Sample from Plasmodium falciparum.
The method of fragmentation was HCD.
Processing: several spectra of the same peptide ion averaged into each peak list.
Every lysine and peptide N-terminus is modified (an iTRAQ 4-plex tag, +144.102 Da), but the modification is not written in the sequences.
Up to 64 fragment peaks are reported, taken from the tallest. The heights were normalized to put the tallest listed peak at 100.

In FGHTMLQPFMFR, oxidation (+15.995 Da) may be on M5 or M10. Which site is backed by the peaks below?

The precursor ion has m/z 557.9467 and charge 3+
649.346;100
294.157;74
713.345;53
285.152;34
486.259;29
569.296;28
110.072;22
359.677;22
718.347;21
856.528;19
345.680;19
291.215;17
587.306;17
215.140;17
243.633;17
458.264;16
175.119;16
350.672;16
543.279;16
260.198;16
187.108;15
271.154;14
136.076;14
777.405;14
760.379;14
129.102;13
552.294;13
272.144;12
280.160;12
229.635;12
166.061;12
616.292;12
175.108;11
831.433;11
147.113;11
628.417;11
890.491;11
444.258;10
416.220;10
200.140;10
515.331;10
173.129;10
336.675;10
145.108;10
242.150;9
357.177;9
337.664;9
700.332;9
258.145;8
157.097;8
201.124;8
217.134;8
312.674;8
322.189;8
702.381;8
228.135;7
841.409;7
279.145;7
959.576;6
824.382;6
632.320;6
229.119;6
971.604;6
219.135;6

Judged by b5^2 at 359.677, y5 at 713.345 and b5 at 718.347, the fit is to M10 and not to M5. So it is M10: FGHTMLQPFM[Oxidation]FR.

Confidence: high
Annotated peaks:
m/z 649.346: y5-CH4SO
m/z 294.157: b4^2
m/z 713.345: y5
m/z 285.152: b4-H2O^2
m/z 486.259: b3
m/z 569.296: b4-H2O
m/z 110.072: immonium H
m/z 359.677: b5^2
m/z 718.347: b5
m/z 587.306: b4
m/z 243.633: b3^2
m/z 458.264: a3
m/z 175.119: y1
m/z 350.672: b5-H2O^2
m/z 777.405: y6-CH4SO
m/z 552.294: y4-CH4SO
m/z 616.292: y4
m/z 831.433: b6
m/z 890.491: y7-CH4SO
m/z 416.220: b6^2
m/z 145.108: intact tag
m/z 242.150: LQ internal
m/z 357.177: y5^2
m/z 700.332: b5-H2O
m/z 322.189: y2
m/z 841.409: y6
m/z 824.382: y6-NH3